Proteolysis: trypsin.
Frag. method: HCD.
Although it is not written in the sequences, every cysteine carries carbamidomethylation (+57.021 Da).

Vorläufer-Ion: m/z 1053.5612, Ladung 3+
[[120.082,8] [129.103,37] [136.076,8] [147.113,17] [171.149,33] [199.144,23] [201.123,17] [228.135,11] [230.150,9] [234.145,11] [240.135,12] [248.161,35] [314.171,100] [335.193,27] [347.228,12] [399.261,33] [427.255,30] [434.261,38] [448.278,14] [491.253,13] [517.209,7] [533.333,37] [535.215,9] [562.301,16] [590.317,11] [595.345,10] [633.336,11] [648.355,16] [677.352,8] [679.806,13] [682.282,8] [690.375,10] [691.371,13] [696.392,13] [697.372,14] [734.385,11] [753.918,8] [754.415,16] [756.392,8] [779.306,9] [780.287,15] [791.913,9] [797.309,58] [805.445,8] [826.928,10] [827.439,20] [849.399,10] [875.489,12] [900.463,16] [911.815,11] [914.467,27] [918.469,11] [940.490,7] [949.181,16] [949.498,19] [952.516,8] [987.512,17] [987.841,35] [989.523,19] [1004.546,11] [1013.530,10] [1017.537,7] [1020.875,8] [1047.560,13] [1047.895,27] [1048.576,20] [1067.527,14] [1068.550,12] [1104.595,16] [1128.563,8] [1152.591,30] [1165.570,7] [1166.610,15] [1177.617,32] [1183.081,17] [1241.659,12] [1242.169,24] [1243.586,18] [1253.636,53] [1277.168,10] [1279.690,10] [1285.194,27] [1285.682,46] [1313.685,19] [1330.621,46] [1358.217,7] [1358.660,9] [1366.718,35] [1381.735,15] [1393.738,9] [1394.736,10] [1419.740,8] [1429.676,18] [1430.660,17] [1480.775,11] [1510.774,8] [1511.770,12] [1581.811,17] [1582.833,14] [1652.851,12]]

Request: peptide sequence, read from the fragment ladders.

Precursor: m/z 1053.5612; charge: 3+; neutral mass: 3157.662 Da.

y series, read from the C-terminus, starting from water plus a proton (19.018):
y1 147.113: +128.095 = K
y2 248.161: +101.048 = T
y3 347.228: +99.067 = V
y4 434.261: +87.033 = S
y5 533.333: +99.072 = V
y6 648.355: +115.022 = D
y8 875.489: +227.134 = a gap consistent with A + R, or L/I + N, or Q + V
y9 989.523: +114.034 = N
y10 1152.591: +163.068 = Y
y11 1253.636: +101.045 = T
y12 1381.735: +128.099 = K
y13 1510.774: +129.039 = E
y14 1581.811: +71.037 = A
y15 1652.851: +71.040 = A
Spacing between the final y ion and MH+: 1505.82 = a gap (residues unknown)

b ions in order from the N-terminus, measured from a proton (1.007):
b2 199.144: +198.137 = maybe V + V
b3 314.171: +115.027 = D
b4 427.255: +113.084 = L/I
b5 590.317: +163.062 = Y
b6 677.352: +87.035 = S
b7 805.445: +128.093 = K
b8 952.516: +147.071 = F
b10 1166.610: +214.094 = a gap consistent with D + V
b11 1279.690: +113.080 = L/I
b12 1393.738: +114.048 = N

Joining the ladders at b 1393.738 and y 1652.851: 113.09 = L/I

These steps get as far as {198.137}DLYSKF{214.094}LNLAAEKTYN{227.134}DVSVTK, leaving the gaps open. Read L as L or I.

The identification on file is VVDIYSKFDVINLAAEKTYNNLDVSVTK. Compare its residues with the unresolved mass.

VV weighs 198.137, for the gap of 198.137.
DV weighs 214.095, for the gap of 214.094.
NL weighs 227.127, for the gap of 227.134.
Peptide mass: 3157.655 Da (calculated).

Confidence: 99%
Interpreted peaks:
m/z 120.082: immonium F
m/z 129.103: y1-H2O
m/z 136.076: immonium Y
m/z 147.113: y1
m/z 171.149: a2
m/z 199.144: b2
m/z 201.123: internal VT
m/z 228.135: internal IN
m/z 230.150: y2-H2O
m/z 248.161: y2
m/z 314.171: b3
m/z 347.228: y3
m/z 399.261: a4
m/z 427.255: b4
m/z 434.261: y4
m/z 491.253: internal VDIY
m/z 533.333: y5
m/z 590.317: b5
m/z 648.355: y6
m/z 677.352: b6
m/z 691.371: y12²⁺
m/z 697.372: b12²⁺
m/z 753.918: b13²⁺
m/z 805.445: b7
m/z 826.928: y15²⁺
m/z 875.489: y8
m/z 940.490: y17²⁺
m/z 952.516: b8
m/z 987.512: y26³⁺
m/z 987.841: y26³⁺ iso1
m/z 989.523: y9
m/z 1047.560: p-H2O³⁺
m/z 1047.895: p-NH3³⁺
m/z 1152.591: y10
m/z 1166.610: b10
m/z 1177.617: y21²⁺
m/z 1241.659: y22²⁺
m/z 1242.169: y22²⁺ iso1
m/z 1253.636: y11
m/z 1279.690: b11
m/z 1285.194: y23²⁺
m/z 1313.685: b23²⁺
m/z 1366.718: y24²⁺
m/z 1381.735: y12
m/z 1393.738: b12
m/z 1394.736: b12 iso1
m/z 1480.775: y26²⁺
m/z 1510.774: y13
m/z 1511.770: y13 iso1
m/z 1581.811: y14
m/z 1652.851: y15